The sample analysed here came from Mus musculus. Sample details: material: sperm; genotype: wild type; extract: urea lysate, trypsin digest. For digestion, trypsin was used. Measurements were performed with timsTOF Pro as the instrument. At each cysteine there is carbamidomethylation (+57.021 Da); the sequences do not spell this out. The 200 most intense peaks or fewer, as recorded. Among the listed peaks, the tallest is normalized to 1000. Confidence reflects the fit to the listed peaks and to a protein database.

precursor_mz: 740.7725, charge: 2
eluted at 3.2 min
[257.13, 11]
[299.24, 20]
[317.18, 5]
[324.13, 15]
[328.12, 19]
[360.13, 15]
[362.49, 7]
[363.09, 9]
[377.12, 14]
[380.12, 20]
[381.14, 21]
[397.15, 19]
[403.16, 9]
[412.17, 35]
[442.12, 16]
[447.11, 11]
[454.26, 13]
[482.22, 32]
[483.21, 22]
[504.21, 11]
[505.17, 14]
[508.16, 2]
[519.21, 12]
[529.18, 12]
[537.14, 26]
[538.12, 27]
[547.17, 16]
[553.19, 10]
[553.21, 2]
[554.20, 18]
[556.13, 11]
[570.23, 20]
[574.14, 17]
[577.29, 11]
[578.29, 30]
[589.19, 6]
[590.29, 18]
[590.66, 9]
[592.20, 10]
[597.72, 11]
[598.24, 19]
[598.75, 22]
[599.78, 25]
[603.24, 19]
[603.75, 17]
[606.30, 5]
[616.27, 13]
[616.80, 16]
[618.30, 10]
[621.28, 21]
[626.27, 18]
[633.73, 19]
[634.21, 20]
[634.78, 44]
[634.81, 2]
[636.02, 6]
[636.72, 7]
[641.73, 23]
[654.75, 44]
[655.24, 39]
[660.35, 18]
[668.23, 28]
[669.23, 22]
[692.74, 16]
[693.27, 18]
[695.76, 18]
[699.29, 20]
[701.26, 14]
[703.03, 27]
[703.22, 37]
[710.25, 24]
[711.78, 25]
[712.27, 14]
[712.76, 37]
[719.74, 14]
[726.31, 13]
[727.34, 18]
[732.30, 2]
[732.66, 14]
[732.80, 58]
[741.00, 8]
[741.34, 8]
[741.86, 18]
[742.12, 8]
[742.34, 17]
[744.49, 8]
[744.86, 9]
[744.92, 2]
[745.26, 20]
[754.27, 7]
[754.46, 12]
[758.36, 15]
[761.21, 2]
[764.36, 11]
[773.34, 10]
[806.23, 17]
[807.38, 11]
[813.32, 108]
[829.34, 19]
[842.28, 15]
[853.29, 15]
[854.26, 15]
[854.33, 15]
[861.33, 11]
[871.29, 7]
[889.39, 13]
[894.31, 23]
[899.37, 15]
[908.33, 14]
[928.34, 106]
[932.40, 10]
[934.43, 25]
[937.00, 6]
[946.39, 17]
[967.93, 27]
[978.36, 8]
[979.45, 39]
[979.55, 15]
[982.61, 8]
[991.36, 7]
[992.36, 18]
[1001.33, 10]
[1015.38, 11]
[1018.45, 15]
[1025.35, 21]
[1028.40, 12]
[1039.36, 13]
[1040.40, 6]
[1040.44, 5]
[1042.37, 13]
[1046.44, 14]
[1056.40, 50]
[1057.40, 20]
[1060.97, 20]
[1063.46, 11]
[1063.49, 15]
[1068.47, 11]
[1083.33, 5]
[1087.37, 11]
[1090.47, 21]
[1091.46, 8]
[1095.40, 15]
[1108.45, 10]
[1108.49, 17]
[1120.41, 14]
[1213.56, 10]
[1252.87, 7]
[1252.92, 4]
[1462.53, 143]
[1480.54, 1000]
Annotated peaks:
  482.22 y3 +FCR
  813.32 y6 +SDE
  928.34 y7 +D
  1056.40 y8 +Q
  654.75 y10++ +DH
  712.27 y11++ +D
  668.23 b6
  1480.54 prec
  669.23 b6 13C
  1057.40 y8 13C
Top candidate: GDDHQDSDEFCR
Estimated probability: 0.80